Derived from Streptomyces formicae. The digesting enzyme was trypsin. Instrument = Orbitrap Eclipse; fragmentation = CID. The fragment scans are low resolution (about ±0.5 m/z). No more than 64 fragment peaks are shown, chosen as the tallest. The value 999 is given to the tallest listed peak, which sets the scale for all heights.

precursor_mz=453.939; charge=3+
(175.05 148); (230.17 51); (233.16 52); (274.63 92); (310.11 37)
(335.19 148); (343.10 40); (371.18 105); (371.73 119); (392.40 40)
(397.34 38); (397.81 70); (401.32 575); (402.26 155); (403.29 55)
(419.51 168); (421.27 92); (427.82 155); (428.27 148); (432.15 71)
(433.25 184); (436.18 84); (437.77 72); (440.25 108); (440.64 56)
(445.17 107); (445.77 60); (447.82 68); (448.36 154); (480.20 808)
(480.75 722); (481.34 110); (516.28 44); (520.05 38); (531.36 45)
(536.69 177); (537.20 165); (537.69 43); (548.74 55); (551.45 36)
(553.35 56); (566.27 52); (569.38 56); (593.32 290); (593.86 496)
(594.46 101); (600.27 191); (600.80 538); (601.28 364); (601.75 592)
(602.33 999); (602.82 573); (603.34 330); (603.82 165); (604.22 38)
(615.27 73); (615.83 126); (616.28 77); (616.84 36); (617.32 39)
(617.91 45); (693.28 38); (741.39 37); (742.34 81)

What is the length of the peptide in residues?
The peptide has 9 residues.

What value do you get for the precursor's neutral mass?
The expression (m/z − 1.00728) × 3 evaluates to 1358.795 Da.

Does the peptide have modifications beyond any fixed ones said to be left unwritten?
Yes, the peptide carries a TMTpro tag on the N-terminus.

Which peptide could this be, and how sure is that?
[TMTpro]-SRAPQDILR
Conf.: probable, 95%

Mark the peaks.
| m/z | ion |
|---|---|
| 175.05 | y1+ |
| 274.63 | b2++ |
| 371.18 | y6++ |
| 392.40 | b1+ |
| 401.32 | y3+ |
| 402.26 | y3+ 13C |
| 480.20 | b6++ |
| 516.28 | y4+ |
| 531.36 | b2-NH3+ |
| 536.69 | b7++ |
| 593.32 | b8++ |
| 601.28 | b3-H2O+ |
| 602.33 | b3-NH3+ |
| 741.39 | y6+ |